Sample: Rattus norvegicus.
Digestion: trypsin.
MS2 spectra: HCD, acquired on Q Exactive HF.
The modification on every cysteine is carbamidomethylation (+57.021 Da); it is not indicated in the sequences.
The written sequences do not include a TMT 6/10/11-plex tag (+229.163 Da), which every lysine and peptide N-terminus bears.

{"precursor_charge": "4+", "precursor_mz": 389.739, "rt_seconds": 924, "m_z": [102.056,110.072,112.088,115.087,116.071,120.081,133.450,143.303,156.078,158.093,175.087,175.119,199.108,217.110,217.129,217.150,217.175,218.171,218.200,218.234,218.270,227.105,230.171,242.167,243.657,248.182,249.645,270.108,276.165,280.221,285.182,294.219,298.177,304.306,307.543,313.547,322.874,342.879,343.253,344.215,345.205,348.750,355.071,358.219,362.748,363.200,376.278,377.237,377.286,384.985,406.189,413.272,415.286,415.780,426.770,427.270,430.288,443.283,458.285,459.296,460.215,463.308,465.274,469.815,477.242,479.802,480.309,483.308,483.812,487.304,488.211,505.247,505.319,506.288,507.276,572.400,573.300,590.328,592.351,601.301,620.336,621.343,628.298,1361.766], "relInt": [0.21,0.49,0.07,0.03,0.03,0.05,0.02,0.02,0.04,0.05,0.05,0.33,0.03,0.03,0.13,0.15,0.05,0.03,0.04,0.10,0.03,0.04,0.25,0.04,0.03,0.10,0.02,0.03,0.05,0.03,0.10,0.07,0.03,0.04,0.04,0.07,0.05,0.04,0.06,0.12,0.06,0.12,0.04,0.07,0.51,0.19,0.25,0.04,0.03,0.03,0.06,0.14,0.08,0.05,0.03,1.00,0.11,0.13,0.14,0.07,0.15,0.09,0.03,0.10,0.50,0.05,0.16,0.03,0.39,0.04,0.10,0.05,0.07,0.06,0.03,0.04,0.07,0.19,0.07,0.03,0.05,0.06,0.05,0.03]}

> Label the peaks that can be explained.
y1 = 175.119, y2 = 276.165, y3 = 363.200, y4 = 477.242, y5 = 590.328, b1^2 = 294.219, b2^2 = 362.748, b2^3 = 242.167, b3^2 = 427.270, b3^3 = 285.182, b4^2 = 483.812, b4^3 = 322.874, y1-17 = 158.093, y4-17 = 460.215, y5-17 = 573.300, Imm-E = 102.056, Imm-H = 110.072, Imm-R-17 = 112.088, intact tag = 230.171

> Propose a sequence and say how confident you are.
KHELLNSTR, 99%

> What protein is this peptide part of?
General transcription factor II-I (Gtf2i, Q5U2Y1), residues 416 to 424.

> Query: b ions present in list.
b1, b2, b3 and b4.

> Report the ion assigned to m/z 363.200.
The peak at m/z 363.200 is assigned to y3, which represents the last 3 residues (STR), charge 1+.